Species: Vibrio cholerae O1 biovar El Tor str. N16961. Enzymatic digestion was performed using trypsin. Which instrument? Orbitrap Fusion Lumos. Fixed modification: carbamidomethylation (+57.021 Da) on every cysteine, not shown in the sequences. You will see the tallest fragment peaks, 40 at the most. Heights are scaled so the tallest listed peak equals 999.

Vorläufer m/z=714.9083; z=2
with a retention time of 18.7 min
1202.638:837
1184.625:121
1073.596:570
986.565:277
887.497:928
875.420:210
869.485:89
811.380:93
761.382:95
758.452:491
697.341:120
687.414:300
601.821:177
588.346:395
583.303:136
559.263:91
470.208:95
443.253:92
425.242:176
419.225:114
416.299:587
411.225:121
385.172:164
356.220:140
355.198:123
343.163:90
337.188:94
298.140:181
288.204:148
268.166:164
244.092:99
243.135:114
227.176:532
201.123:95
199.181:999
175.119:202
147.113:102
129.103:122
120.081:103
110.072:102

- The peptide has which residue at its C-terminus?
  K (lysine).

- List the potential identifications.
  - LIESVEAVGDLRK	very strong

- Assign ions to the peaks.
  147.11 → y1
416.30 → y3
588.35 → y5
687.41 → y6
758.45 → y7
887.50 → y8
986.57 → y9
1073.60 → y10
1202.64 → y11
601.82 → y11²⁺
227.18 → b2
356.22 → b3
443.25 → b4
129.10 → y1-H2O
869.49 → y8-H2O
1184.63 → y11-H2O
425.24 → b4-H2O
199.18 → a2
243.14 → internal IE
343.16 → internal AVGD
Likely also present: FNHAINNLDNINENVNASK (3+), giving y4 419.23, b5 583.30, b6 697.34, y7 761.38, b7 811.38, y8 875.42